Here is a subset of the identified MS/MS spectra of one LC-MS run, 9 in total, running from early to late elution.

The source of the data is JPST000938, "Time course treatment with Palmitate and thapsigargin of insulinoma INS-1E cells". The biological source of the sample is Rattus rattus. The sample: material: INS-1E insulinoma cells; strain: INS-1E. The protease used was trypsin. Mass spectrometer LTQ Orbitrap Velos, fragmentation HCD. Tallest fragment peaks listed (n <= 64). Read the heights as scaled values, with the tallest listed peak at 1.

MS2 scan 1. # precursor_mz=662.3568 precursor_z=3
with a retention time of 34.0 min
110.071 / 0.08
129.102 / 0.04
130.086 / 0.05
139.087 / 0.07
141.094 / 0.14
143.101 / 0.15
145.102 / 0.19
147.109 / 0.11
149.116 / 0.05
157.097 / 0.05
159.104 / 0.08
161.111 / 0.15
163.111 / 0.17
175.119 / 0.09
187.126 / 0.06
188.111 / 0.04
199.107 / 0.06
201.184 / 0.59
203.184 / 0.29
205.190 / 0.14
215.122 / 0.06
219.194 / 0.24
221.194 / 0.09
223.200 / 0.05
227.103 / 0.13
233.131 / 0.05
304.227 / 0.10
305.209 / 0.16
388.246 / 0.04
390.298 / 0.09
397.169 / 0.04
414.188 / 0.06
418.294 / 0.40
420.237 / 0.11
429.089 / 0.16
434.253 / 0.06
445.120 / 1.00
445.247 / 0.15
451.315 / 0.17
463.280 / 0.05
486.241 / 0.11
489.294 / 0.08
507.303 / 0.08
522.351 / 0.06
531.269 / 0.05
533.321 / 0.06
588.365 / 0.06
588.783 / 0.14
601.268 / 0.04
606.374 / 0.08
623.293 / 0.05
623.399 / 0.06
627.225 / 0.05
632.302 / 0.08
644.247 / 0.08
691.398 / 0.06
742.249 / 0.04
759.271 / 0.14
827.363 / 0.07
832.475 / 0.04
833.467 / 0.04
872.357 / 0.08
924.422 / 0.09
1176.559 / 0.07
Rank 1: (+304.21)-LPC(+57.02)RDDDSVTAK(+304.21) [confident, 99%]
Measured neutral mass: 1984.049 Da
Residues the ladder does not order: P2-D6
Ions assigned: 451.315 is y1 +K(+304.21) | 522.351 is y2 +A | 623.399 is y3 +T | 418.294 is b1 +(+304.21)-L | 531.269 is b6²⁺ | 1176.559 is b7 +D | 588.783 is b7²⁺ | 632.302 is b8²⁺ +S | 606.374 is y3-NH3 | 623.293 is b8-H2O²⁺ | 390.298 is a1 | 305.209 is intact tag

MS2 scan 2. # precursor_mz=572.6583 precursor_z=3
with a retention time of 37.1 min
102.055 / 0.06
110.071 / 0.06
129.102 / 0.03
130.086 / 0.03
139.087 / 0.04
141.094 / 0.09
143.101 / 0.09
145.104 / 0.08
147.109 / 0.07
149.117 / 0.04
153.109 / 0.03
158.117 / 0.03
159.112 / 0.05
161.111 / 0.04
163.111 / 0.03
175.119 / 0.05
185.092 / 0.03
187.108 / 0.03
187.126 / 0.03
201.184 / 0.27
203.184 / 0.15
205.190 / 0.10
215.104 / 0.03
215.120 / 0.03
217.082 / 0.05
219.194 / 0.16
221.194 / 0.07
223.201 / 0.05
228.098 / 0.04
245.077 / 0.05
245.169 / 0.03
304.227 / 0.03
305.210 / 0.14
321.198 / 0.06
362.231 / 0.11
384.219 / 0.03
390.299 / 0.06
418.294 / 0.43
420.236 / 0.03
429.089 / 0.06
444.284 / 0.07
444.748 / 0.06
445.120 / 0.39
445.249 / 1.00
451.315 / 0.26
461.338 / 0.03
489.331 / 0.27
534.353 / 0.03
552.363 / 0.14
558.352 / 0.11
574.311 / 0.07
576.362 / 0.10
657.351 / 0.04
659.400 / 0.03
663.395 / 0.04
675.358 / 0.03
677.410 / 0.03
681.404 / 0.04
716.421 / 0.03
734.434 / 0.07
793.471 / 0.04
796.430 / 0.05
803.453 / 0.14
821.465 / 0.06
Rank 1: (+304.21)-LASTGSVDETK(+304.21) [confident, 99%]
Measured neutral mass: 1714.953 Da
Residues the ladder does not order: none
Ions assigned: 451.315 is y1 +K(+304.21) | 552.363 is y2 +T | 681.404 is y3 +E | 796.430 is y4 +D | 418.294 is b1 +(+304.21)-L | 489.331 is b2 +A | 576.362 is b3 +S | 677.410 is b4 +T | 734.434 is b5 +G | 821.465 is b6 +S | 534.353 is y2-H2O | 663.395 is y3-H2O | 558.352 is b3-H2O | 659.400 is b4-H2O | 716.421 is b5-H2O | 803.453 is b6-H2O | 390.299 is a1 | 461.338 is a2 | 793.471 is a6 | 102.055 is imm E | 305.210 is intact tag

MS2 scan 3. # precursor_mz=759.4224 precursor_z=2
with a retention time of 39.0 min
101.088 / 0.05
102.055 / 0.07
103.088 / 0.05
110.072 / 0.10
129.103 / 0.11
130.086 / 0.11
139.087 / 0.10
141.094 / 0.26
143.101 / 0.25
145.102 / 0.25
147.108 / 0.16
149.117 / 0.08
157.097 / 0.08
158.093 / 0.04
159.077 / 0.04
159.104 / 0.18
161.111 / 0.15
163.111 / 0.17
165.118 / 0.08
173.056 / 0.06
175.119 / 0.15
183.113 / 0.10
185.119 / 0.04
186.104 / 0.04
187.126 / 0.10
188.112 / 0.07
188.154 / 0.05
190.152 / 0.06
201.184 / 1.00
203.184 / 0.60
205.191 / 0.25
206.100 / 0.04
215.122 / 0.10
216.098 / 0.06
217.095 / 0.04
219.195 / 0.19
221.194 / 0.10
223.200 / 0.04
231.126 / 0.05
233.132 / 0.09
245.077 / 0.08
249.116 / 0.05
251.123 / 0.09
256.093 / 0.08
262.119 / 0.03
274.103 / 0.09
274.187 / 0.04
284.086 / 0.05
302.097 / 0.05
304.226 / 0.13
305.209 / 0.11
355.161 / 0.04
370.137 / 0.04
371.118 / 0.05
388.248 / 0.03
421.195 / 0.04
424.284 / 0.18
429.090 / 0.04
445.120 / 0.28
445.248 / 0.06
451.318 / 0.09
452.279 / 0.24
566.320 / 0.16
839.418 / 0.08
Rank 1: (+304.21)-FNTGDEVK(+304.21) [probable, 90%]
Measured neutral mass: 1516.830 Da
Residues the ladder does not order: T3-D5, E6-V7
Ions assigned: 451.318 is y1 +K(+304.21) | 452.279 is b1 +(+304.21)-F | 566.320 is b2 +N | 839.418 is b5 +TGD | 424.284 is a1 | 102.055 is imm E | 305.209 is intact tag

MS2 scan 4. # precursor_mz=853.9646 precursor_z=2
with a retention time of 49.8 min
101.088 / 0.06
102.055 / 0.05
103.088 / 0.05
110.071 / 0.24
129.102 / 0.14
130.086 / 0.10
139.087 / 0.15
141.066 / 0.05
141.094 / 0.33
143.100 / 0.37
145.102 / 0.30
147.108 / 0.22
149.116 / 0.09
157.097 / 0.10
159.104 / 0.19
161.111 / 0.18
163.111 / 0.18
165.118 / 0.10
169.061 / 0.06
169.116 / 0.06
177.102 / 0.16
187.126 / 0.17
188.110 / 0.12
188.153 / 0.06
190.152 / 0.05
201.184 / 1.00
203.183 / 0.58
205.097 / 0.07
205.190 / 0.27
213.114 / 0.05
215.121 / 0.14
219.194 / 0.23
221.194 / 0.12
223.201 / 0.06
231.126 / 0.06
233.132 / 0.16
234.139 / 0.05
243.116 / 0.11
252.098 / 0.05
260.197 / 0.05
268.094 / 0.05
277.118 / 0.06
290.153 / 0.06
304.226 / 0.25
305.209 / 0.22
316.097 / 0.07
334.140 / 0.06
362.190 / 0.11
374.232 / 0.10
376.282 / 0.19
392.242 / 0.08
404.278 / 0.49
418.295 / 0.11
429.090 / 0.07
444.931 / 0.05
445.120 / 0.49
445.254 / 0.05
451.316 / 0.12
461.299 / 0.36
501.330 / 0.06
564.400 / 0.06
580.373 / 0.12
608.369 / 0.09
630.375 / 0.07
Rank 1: (+304.21)-VGFEGM(+15.99)SDLK(+304.21) [probable, 90%]
Measured neutral mass: 1705.915 Da
Residues the ladder does not order: E4-D8
Ions assigned: 451.316 is y1 +K(+304.21) | 564.400 is y2 +L | 404.278 is b1 +(+304.21)-V | 461.299 is b2 +G | 608.369 is b3 +F | 376.282 is a1 | 580.373 is a3 | 102.055 is imm E | 305.209 is intact tag

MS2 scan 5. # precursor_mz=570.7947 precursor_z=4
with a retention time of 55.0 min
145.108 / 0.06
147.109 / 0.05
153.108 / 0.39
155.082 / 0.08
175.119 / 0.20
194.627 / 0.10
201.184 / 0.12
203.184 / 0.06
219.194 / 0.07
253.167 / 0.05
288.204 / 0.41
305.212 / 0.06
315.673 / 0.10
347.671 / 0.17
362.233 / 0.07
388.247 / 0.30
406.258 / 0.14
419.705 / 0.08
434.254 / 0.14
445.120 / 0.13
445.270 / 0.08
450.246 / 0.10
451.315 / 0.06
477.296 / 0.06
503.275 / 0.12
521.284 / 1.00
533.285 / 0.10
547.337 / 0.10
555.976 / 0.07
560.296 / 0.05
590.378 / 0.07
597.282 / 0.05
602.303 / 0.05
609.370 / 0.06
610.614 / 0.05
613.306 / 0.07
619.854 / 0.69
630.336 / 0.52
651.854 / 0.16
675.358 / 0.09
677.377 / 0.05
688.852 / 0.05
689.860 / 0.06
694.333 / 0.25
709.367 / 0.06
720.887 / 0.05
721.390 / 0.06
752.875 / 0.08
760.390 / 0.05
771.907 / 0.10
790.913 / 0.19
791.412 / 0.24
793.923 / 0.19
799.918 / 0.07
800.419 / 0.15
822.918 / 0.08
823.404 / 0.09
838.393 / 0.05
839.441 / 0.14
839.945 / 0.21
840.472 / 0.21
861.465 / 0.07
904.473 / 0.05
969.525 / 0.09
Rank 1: (+304.21)-TDPGTSDLREPLPM(+15.99)QFR [confident, 99%]
Measured neutral mass: 2279.150 Da
Residues the ladder does not order: P3-G4, L8-E10, P11-L12, Q15-F16
Ions assigned: 175.119 is y1 +R | 450.246 is y3 +QF | 597.282 is y4 +M(+15.99) | 694.333 is y5 +P | 347.671 is y5²⁺ | 904.473 is y7 +PL | 651.854 is y10²⁺ +LRE | 709.367 is y11²⁺ +D | 752.875 is y12²⁺ +S | 406.258 is b1 +(+304.21)-T | 521.284 is b2 +D | 675.358 is b4 +PG | 688.852 is b10²⁺ | 793.923 is b12²⁺ +PL | 533.285 is y4-CH4SO | 630.336 is y5-CH4SO | 315.673 is y5-CH4SO²⁺ | 840.472 is y7-CH4SO | 969.525 is y8-CH4SO | 619.854 is y10-CH4SO²⁺ | 677.377 is y11-CH4SO²⁺ | 720.887 is y12-CH4SO²⁺ | 822.918 is y14-H2O²⁺ | 823.404 is y14-NH3²⁺ | 503.275 is b2-H2O | 305.212 is intact tag | 721.390 is y12-CH4SO²⁺ isotope

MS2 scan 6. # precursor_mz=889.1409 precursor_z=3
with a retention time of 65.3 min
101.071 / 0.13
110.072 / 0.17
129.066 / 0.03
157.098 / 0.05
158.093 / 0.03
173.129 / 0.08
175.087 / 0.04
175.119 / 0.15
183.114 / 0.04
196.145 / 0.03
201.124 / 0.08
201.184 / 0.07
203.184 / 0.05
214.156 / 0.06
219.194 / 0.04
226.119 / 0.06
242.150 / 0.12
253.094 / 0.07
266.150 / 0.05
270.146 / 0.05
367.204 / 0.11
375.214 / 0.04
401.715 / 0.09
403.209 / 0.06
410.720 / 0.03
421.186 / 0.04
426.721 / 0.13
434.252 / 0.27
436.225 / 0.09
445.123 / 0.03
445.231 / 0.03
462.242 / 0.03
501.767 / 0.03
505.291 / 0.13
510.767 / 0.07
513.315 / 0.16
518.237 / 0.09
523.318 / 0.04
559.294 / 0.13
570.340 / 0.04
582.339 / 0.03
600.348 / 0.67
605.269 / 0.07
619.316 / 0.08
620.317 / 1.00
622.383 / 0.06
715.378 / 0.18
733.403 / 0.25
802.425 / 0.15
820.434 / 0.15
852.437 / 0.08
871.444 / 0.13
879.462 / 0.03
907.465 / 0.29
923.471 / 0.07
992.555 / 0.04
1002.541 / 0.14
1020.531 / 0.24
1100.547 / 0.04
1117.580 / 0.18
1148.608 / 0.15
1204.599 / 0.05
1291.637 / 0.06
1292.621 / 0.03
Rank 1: (+304.21)-EADISSIQILSSPPAHDSPQLR [confident, 99%]
Measured neutral mass: 2664.401 Da
Residues the ladder does not order: P19-L21
Ions assigned: 175.119 is y1 +R | 513.315 is y4 +PQL | 600.348 is y5 +S | 715.378 is y6 +D | 852.437 is y7 +H | 426.721 is y7²⁺ | 923.471 is y8 +A | 462.242 is y8²⁺ | 510.767 is y9²⁺ +P | 1117.580 is y10 +P | 559.294 is y10²⁺ | 1204.599 is y11 +S | 1291.637 is y12 +S | 434.252 is b1 +(+304.21)-E | 505.291 is b2 +A | 620.317 is b3 +D | 733.403 is b4 +I | 820.434 is b5 +S | 907.465 is b6 +S | 1020.531 is b7 +I | 1148.608 is b8 +Q | 158.093 is y1-NH3 | 582.339 is y5-H2O | 501.767 is y9-H2O²⁺ | 1100.547 is y10-NH3 | 802.425 is b5-H2O | 1002.541 is b7-H2O | 879.462 is a6 | 992.555 is a7 | 173.129 is internal IS-CO | 183.114 is internal IS-H2O | 201.124 is internal IS | 214.156 is internal IQ-CO | 226.119 is internal PQ | 242.150 is internal IQ | 253.094 is internal HD | 266.150 is internal PPA | 403.209 is internal PPAH | 421.186 is internal PAHD | 518.237 is internal PPAHD | 605.269 is internal PPAHDS | 101.071 is imm Q | 110.072 is imm H | 1292.621 is y12 isotope

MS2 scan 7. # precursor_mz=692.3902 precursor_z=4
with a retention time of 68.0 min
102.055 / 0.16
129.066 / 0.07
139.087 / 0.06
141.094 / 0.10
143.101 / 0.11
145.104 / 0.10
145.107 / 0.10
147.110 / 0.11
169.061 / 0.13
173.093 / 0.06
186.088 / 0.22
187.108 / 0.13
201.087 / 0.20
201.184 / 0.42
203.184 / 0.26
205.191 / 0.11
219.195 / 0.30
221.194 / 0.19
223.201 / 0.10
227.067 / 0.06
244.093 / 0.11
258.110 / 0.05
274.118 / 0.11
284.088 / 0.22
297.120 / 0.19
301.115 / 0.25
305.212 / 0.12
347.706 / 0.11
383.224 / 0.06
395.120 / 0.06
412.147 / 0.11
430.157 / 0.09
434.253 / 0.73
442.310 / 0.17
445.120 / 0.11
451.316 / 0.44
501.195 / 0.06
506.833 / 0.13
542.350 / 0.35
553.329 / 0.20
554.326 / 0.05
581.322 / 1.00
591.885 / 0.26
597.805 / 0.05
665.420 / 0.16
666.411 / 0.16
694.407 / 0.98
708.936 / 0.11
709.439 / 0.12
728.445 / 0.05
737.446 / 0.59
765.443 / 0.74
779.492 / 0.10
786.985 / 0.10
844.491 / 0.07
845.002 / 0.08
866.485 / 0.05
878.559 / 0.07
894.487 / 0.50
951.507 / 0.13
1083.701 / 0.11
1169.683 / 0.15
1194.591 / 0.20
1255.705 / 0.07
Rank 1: (+304.21)-EFLAEGQDVGSFVAEK(+304.21)K(+304.21) [confident, 99%]
Measured neutral mass: 2765.532 Da
Residues the ladder does not order: none
Ions assigned: 451.316 is y1 +K(+304.21) | 442.310 is y2²⁺ +K(+304.21) | 506.833 is y3²⁺ +E | 1083.701 is y4 +A | 542.350 is y4²⁺ | 591.885 is y5²⁺ +V | 665.420 is y6²⁺ +F | 708.936 is y7²⁺ +S | 737.446 is y8²⁺ +G | 786.985 is y9²⁺ +V | 844.491 is y10²⁺ +D | 434.253 is b1 +(+304.21)-E | 581.322 is b2 +F | 694.407 is b3 +L | 765.443 is b4 +A | 894.487 is b5 +E | 951.507 is b6 +G | 1194.591 is b8 +QD | 728.445 is y8-H2O²⁺ | 553.329 is a2 | 666.411 is a3 | 866.485 is a5 | 173.093 is internal AE-CO | 186.088 is internal GQ | 201.087 is internal AE | 244.093 is internal QD | 258.110 is internal AEG | 301.115 is internal GQD | 430.157 is internal EGQD | 102.055 is imm E | 305.212 is intact tag | 554.326 is a2 isotope | 709.439 is y7²⁺ isotope | 845.002 is y10²⁺ isotope

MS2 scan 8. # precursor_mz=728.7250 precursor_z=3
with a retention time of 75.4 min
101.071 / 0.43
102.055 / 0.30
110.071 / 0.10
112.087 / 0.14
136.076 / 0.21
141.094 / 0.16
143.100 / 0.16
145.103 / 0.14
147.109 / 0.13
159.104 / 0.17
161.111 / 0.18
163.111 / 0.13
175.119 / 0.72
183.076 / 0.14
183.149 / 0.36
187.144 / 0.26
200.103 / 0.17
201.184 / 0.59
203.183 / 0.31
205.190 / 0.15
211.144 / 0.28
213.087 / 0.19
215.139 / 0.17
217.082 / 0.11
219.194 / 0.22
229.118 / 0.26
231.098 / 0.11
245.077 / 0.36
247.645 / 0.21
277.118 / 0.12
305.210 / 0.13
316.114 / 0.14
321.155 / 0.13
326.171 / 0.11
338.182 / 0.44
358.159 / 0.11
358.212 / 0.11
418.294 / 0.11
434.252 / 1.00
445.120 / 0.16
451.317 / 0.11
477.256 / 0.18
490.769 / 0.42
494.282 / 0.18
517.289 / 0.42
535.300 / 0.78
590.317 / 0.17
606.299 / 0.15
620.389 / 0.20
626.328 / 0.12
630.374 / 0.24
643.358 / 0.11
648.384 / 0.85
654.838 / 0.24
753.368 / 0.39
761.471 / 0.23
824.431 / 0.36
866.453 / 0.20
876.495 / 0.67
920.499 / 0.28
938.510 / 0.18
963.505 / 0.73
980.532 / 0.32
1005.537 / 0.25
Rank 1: (+304.21)-ETLLDEAQPLFERYR [confident, 99%]
Measured neutral mass: 2183.153 Da
Residues the ladder does not order: A7-Q8, P9-E12
Ions assigned: 175.119 is y1 +R | 338.182 is y2 +Y | 494.282 is y3 +R | 247.645 is y3²⁺ | 980.532 is y7 | 490.769 is y7²⁺ | 590.317 is y9²⁺ +AQ | 654.838 is y10²⁺ +E | 434.252 is b1 +(+304.21)-E | 535.300 is b2 +T | 648.384 is b3 +L | 761.471 is b4 +L | 876.495 is b5 +D | 1005.537 is b6 +E | 321.155 is y2-NH3 | 477.256 is y3-NH3 | 606.299 is y4-NH3 | 753.368 is y5-NH3 | 866.453 is y6-NH3 | 963.505 is y7-NH3 | 517.289 is b2-H2O | 630.374 is b3-H2O | 620.389 is a3 | 183.149 is internal PL-CO | 187.144 is internal TL-CO | 200.103 is internal AQ | 211.144 is internal PL | 215.139 is internal TL | 217.082 is internal DE-CO | 229.118 is internal LD | 245.077 is internal DE | 277.118 is internal FE | 316.114 is internal DEA | 358.159 is internal LDE | 358.212 is internal PLF | 643.358 is internal PLFER | 101.071 is imm Q | 102.055 is imm E | 112.087 is imm R-NH3 | 136.076 is imm Y | 305.210 is intact tag

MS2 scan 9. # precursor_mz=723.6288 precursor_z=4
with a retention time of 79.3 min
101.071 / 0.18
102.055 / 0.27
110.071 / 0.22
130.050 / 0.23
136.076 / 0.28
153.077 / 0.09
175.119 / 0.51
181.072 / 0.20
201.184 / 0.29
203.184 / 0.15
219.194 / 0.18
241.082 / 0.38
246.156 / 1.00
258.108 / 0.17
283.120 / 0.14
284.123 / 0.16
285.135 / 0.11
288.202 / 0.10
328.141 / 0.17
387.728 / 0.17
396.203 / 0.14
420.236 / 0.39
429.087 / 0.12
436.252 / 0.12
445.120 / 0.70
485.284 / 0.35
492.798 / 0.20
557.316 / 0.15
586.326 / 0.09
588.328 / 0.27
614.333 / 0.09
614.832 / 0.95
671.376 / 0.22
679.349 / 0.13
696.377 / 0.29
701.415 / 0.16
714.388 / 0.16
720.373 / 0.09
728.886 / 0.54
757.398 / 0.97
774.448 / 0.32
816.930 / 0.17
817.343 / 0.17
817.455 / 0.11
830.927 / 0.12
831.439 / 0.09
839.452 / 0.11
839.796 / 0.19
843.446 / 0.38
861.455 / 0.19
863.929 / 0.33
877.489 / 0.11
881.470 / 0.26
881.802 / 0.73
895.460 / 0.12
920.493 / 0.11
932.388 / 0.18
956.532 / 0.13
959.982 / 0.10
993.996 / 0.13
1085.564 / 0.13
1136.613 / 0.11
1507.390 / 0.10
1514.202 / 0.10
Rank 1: (+304.21)-NRAQPLEDLDGFQELFQTPAAAR [confident, 98%]
Measured neutral mass: 2890.486 Da
Residues the ladder does not order: N1-Q4, Q13-L15, P19-A21
Ions assigned: 175.119 is y1 +R | 246.156 is y2 +A | 485.284 is y5 +PAA | 586.326 is y6 +T | 714.388 is y7 +Q | 861.455 is y8 +F | 774.448 is b4 | 387.728 is b4²⁺ | 436.252 is b5²⁺ +P | 492.798 is b6²⁺ +L | 557.316 is b7²⁺ +E | 614.832 is b8²⁺ +D | 671.376 is b9²⁺ +L | 728.886 is b10²⁺ +D | 757.398 is b11²⁺ +G | 830.927 is b12²⁺ +F | 696.377 is y7-H2O | 843.446 is y8-H2O | 956.532 is y9-H2O | 1085.564 is y10-H2O | 720.373 is b10-NH3²⁺ | 258.108 is internal QE | 101.071 is imm Q | 102.055 is imm E | 831.439 is b12²⁺ isotope